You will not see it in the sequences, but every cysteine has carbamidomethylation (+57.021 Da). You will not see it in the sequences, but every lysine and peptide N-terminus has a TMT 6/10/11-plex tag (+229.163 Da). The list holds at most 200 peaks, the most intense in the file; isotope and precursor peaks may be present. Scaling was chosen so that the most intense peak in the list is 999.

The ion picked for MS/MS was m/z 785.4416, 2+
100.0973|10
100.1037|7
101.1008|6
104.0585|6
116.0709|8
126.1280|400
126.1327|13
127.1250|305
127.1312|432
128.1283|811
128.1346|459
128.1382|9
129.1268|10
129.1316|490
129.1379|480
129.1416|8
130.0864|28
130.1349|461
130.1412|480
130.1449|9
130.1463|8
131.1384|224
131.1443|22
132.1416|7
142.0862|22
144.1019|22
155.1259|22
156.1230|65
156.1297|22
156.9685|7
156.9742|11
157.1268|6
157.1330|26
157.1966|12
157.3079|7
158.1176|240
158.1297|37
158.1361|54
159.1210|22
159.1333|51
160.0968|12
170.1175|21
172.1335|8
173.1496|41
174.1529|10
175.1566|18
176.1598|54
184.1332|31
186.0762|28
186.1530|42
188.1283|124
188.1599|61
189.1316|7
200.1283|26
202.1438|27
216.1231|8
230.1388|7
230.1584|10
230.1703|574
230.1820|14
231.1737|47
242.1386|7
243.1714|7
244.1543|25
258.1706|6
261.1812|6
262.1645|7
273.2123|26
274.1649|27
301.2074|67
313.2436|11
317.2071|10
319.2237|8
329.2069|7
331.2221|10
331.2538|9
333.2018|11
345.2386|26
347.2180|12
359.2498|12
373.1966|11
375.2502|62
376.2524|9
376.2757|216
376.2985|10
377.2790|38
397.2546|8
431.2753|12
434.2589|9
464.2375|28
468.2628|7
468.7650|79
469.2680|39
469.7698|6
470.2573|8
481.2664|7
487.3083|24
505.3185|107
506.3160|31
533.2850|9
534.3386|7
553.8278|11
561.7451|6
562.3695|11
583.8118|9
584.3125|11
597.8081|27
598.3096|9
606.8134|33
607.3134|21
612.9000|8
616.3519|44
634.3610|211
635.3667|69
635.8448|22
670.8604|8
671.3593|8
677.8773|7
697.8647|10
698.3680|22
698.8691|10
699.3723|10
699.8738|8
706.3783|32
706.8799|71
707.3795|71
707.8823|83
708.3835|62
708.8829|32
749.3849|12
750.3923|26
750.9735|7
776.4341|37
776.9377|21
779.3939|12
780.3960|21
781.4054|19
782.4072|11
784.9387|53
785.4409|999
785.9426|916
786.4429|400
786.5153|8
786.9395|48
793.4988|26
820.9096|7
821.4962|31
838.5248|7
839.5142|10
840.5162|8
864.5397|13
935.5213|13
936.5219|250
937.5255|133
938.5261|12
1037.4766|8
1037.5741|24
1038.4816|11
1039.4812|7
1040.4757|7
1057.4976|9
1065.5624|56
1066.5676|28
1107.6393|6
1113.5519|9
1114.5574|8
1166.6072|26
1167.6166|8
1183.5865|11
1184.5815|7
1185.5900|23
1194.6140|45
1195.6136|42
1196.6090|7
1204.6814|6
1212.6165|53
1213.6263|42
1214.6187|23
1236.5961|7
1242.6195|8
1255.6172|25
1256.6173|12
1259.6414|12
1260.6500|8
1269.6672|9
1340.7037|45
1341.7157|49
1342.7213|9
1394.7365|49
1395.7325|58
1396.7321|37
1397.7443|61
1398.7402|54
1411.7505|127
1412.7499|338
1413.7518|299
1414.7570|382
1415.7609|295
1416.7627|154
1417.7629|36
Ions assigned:
376.2757	y1 +K
505.3185	y2 +E
634.3610	y3 +E
749.3849	y4 +D
553.8278	y5^2+ +K
1269.6672	y6 +M(diox)
301.2074	b1 +A
464.2375	b2 +M(diox)
821.4962	b3 +K
936.5219	b4 +D
468.7650	b4^2+
1065.5624	b5 +E
533.2850	b5^2+
1194.6140	b6 +E
597.8081	b6^2+
359.2498	y1-17
487.3083	y2-18
616.3519	y3-18
273.2123	a1
793.4988	a3
1037.5741	a5
1166.6072	a6
776.4341	prec-18^2+
785.4409	prec^2+
230.1703	cleaved tag
126.1280	tag reporter
126.1327	tag reporter
127.1250	tag reporter
127.1312	tag reporter
128.1283	tag reporter
128.1346	tag reporter
128.1382	tag reporter
129.1268	tag reporter
129.1316	tag reporter
129.1379	tag reporter
129.1416	tag reporter
130.1349	tag reporter
130.1412	tag reporter
130.1449	tag reporter
130.1463	tag reporter
131.1384	tag reporter
131.1443	tag reporter
132.1416	tag reporter isotope
231.1737	cleaved tag isotope
377.2790	y1 isotope
469.2680	b4^2+ isotope
469.7698	b4^2+ 2nd isotope
598.3096	b6^2+ isotope
635.3667	y3 isotope
776.9377	prec-18^2+ isotope
785.9426	prec^2+ isotope
786.4429	prec^2+ 2nd isotope
786.9395	prec^2+ 3rd isotope
937.5255	b4 isotope
938.5261	b4 2nd isotope
1066.5676	b5 isotope
1167.6166	a6 isotope
1195.6136	b6 isotope
1196.6090	b6 2nd isotope
Plausible peptides:
1. AM(diox)KDEEK 90%
Mods: dioxidation on M2; Monoisotopic mass: 1568.8688 Da; Share of listed intensity explained: 67%; Backbone bonds with an ion: 6 of 6; Precursor neutral mass: 1568.869 Da; Order not fixed by the main ion series: none

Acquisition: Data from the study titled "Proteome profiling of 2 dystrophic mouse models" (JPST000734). Organism of origin: Mus musculus. The sample: strain: C57BL/6 background; material: tibialis anterior muscle; health: mixed: healthy and Duchenne muscular dystrophy models; multiplexed genotypes: wild type, mdx, mdx52 (3 mice each); fraction: IEF fraction 71. Digestion was done with trypsin. Data were collected with HCD fragmentation on Q Exactive.